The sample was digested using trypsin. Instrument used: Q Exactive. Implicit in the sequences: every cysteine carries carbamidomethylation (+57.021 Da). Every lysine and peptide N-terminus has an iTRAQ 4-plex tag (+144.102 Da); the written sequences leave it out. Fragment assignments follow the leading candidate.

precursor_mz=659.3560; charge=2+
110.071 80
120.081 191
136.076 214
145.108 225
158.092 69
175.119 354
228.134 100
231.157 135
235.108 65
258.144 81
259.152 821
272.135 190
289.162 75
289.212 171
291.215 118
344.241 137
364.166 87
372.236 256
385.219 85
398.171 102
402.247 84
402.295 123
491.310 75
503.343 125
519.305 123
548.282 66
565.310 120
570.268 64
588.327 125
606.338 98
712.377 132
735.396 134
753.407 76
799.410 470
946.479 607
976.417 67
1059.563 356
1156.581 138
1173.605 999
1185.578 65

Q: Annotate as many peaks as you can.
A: 259.152 = b1; 946.479 = y7; 799.410 = y6; 1059.563 = y8; 175.119 = y1; 372.236 = b2; 145.108 = intact tag; 136.076 = immonium Y; 120.081 = immonium F; 272.135 = y2-NH3; 344.241 = a2; 231.157 = a1; 735.396 = b5-H2O; 712.377 = y5; 588.327 = b4-H2O; 519.305 = b3; 565.310 = y4; 398.171 = internal SFY; 228.134 = internal LN; 606.338 = b4; 385.219 = y3-NH3; 402.247 = y3; 753.407 = b5; 491.310 = a3; 289.162 = y2; 158.092 = y1-NH3; 548.282 = y4-NH3; 235.108 = internal FS

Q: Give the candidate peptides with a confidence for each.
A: {"NIFSFYLNR": "99%"}

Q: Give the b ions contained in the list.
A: b1, b2, b3, b4 and b5.